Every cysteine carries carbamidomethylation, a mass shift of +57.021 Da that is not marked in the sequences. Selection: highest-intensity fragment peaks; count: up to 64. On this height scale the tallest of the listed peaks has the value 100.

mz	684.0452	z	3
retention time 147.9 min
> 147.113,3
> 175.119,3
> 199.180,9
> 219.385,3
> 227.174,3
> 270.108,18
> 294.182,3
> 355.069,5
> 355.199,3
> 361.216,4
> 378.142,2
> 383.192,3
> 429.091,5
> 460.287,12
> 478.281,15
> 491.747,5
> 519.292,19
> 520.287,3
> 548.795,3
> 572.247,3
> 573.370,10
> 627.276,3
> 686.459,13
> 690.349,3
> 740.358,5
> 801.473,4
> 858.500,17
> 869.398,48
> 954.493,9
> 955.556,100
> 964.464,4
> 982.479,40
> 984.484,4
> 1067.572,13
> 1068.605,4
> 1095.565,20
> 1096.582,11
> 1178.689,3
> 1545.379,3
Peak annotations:
  175.119 y1
  199.180 int(LL-CO)
  227.174 int(LL)
  270.108 int(PGD)
  361.216 y3
  383.192 int(LPGD)
  460.287 y4
  478.281 y9++
  491.747 b8++
  573.370 y5
  627.276 b5
  686.459 y6
  740.358 b6
  801.473 y7
  858.500 y8
  869.398 b7
  954.493 a8
  955.556 y9
  964.464 b8-H2O
  982.479 b8
  1067.572 a9
  1095.565 b9
ID: ERPEDLELLPGDLLVVSR (almost certain, 99%)
Modifications: none
Calculated mass: 2049.1106 Da
Mass error: +1.5 ppm
Explained intensity: 82%
Backbone bonds with an ion: 12 of 17
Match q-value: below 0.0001
Neutral mass: 2049.114 Da
Stretches of unproven order: E1-D5, V16-S17

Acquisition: The sample was prepared from Mus musculus. Experimental condition: strain: Pkd1 flox/flox; Pax8rtTA; TetOCre; material: primary kidney cell culture; extract: anti-Anks3 immunoprecipitate, 75 kDa gel band. Proteolysis was carried out with trypsin. The spectra were recorded on Q Exactive Plus.